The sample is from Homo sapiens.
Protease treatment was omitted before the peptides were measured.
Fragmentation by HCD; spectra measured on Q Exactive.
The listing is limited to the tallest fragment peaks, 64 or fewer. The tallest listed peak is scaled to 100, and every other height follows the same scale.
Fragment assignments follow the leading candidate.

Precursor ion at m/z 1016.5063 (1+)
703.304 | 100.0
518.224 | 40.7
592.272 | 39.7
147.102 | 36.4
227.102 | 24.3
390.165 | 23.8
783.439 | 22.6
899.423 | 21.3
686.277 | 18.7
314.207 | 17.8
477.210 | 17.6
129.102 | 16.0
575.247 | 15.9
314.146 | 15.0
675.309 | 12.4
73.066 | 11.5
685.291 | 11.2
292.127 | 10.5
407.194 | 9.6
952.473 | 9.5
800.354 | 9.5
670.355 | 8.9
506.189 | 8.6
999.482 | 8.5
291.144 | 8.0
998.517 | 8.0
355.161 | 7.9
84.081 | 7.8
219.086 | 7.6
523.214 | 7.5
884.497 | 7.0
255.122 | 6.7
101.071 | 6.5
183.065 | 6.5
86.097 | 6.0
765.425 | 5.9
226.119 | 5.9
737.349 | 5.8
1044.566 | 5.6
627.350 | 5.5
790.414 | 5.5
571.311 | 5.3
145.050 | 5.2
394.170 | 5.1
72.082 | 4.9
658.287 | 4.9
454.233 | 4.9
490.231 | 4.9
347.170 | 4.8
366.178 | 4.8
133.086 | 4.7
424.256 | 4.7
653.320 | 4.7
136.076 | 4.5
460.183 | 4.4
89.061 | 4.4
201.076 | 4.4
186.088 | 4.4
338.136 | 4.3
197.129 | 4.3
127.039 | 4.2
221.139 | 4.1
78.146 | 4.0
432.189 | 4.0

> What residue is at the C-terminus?
V (valine).

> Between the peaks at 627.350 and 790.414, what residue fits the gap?
Spacing 163.064 -> tyrosine (Y), residue mass 163.063.

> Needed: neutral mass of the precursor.
1015.499 Da, found by subtracting 1.00728 from the m/z and multiplying the difference by 1.

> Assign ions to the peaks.
314.207 y3 | 627.350 y6 | 790.414 y7 | 227.102 b2 | 390.165 b3 | 518.224 b4 | 575.247 b5 | 703.304 b6 | 800.354 b7 | 899.423 b8 | 424.256 y4-H2O | 685.291 b6-H2O | 686.277 b6-NH3 | 490.231 a4 | 675.309 a6 | 999.482 prec-NH3 | 186.088 internal QG | 197.129 internal PV | 226.119 internal QP | 292.127 internal YQ | 314.146 internal QGQ | 477.210 internal YQGQ | 72.082 V immonium | 101.071 Q immonium | 136.076 Y immonium

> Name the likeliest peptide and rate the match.
1) PEYQGQPVV	0.99

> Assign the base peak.
The peak at m/z 703.304 belongs to b6, i.e. the first 6 residues (PEYQGQ), charge 1+.

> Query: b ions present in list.
b2, b3, b4, b5, b6, b7 and b8.